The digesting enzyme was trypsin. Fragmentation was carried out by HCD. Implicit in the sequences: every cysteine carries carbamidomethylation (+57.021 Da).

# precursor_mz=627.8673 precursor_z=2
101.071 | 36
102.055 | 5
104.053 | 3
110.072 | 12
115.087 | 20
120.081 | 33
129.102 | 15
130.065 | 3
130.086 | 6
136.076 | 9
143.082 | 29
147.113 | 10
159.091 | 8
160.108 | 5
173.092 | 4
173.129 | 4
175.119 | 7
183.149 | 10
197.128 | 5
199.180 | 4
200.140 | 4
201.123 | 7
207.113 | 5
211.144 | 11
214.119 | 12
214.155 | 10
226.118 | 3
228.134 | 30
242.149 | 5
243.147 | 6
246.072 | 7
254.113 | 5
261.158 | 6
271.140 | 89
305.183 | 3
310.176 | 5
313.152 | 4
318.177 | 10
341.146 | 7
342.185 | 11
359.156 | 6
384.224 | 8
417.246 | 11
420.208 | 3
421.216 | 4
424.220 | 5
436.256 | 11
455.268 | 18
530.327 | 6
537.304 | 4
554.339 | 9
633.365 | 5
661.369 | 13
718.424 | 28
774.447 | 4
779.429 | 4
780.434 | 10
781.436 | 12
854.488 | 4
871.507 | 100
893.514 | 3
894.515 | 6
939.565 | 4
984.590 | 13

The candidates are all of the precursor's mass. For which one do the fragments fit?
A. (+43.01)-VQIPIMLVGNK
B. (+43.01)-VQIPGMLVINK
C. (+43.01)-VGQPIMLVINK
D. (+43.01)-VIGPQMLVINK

A
Tally of matched b and y ions: 13 for A, 9 for B, 3 for C and 3 for D.

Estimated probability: 0.99
Fragment ions: 101.071 -> Imm-Q, 104.053 -> Imm-M, 115.087 -> a1, 129.102 -> y1-H2O, 130.086 -> y1-NH3, 143.082 -> b1, 147.113 -> y1, 183.149 -> int(IP-CO), 211.144 -> int(IP), 214.155 -> int(QI-CO), 242.149 -> int(QI), 243.147 -> a2, 254.113 -> b2-NH3, 261.158 -> y2, 271.140 -> b2, 318.177 -> y3, 342.185 -> int(PIM), 384.224 -> b3, 417.246 -> y4, 436.256 -> y8 2+, 455.268 -> int(IPIM), 530.327 -> y5, 554.339 -> int(PIMLV), 661.369 -> y6, 774.447 -> y7, 871.507 -> y8, 984.590 -> y9